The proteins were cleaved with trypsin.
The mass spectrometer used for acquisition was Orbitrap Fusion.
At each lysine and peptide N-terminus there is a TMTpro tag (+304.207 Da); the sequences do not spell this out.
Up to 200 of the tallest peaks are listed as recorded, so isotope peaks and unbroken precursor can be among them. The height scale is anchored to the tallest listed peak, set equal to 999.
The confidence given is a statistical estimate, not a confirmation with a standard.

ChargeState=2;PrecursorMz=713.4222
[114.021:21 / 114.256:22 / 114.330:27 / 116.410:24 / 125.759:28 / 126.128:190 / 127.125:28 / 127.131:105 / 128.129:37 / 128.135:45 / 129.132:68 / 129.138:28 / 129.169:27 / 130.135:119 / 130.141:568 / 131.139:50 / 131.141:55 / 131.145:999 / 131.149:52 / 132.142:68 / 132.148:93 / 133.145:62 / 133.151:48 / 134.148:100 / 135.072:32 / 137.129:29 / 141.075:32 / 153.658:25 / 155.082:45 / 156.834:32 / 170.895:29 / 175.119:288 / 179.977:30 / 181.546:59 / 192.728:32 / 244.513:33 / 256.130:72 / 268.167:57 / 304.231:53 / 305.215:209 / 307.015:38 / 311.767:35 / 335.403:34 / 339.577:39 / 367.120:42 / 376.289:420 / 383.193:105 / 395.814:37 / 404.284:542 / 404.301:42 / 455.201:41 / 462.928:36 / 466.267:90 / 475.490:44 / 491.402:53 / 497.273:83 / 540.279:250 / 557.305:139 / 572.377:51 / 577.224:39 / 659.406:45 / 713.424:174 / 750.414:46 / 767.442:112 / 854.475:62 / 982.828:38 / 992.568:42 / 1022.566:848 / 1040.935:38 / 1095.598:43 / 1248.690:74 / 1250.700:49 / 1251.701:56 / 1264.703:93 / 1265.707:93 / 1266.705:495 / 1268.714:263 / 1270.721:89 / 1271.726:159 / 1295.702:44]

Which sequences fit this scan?
VPASPLPGLDR (99%)

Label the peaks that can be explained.
126.13 [tag reporter], 127.13 [tag reporter], 127.13 [tag reporter], 128.13 [tag reporter], 128.14 [tag reporter], 129.13 [tag reporter], 129.14 [tag reporter], 130.14 [tag reporter], 130.14 [tag reporter], 131.14 [tag reporter], 131.14 [tag reporter], 131.15 [tag reporter], 131.15 [tag reporter], 132.14 [tag reporter], 132.15 [tag reporter], 133.15 [tag reporter], 133.15 [tag reporter], 134.15 [tag reporter], 155.08 [internal-PG], 175.12 [y1], 256.13 [internal-PAS], 268.17 [internal-LPG], 305.22 [cleaved tag], 376.29 [a1], 383.19 [internal-PGLD], 404.28 [b1], 466.27 [internal-PASPL], 540.28 [y5-17], 557.31 [y5], 572.38 [b3], 659.41 [b4], 713.42 [prec^2], 750.41 [y7-17], 767.44 [y7], 854.48 [y8], 1022.57 [y10]